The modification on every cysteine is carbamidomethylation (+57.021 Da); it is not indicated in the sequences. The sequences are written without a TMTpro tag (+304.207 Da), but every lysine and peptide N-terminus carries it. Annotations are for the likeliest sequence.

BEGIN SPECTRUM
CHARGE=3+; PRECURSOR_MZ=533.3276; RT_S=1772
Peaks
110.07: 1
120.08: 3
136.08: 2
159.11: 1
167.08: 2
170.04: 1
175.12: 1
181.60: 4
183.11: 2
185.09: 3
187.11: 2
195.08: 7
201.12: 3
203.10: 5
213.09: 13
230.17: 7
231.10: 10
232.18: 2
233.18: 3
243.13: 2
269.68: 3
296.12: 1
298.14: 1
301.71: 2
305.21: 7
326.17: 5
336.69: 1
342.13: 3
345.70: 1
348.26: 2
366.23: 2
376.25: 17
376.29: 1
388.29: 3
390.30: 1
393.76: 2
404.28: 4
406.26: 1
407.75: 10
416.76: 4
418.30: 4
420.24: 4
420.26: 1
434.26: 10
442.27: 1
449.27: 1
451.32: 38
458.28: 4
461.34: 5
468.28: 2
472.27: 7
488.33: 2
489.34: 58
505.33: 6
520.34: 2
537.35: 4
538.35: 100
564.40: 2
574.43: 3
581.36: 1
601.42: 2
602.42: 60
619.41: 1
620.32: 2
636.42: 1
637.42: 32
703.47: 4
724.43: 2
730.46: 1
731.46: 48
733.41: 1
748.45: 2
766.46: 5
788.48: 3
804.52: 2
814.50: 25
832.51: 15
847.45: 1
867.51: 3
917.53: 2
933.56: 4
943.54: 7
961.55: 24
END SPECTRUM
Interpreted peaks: y1 451.32 | y2 538.35 | y2^2+ 269.68 | y3 637.42 | y4 766.46 | y5 867.51 | y5^2+ 434.26 | b1 376.25 | b2 489.34 | b3 602.42 | b4 731.46 | b5 832.51 | b6 961.55 | y2-18 520.34 | y3-18 619.41 | y4-18 748.45 | b5-18 814.50 | b6-18 943.54 | a1 348.26 | a2 461.34 | a3 574.43 | a4 703.47 | a5 804.52 | a6 933.56 | int(VS-28) 159.11 | int(VS) 187.11 | int(ET-28) 203.10 | int(ET-18) 213.09 | int(ET) 231.10 | int(LE) 243.13 | whole tag 305.21
Putative peptide: ALLETEVSK
How sure: 0.99
Chemical formula: C59[13C]14H126N12[15N]4O22
Theoretical neutral mass: 1596.9584 Da
Mass error: +1.6 ppm
Source protein: AP-4 complex subunit sigma-1 (Ap4s1, Q9WVL1)
Position in protein: 29-37
Neutral mass: 1596.961 Da
Order not shown by the fragments: none

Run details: The sample was prepared from Mus musculus. Experimental condition: multiplex: pooled TMTpro-16plex channels of mixed experimental conditions. Cleaved with trypsin. Fragment spectra were generated by HCD and measured on Orbitrap Eclipse.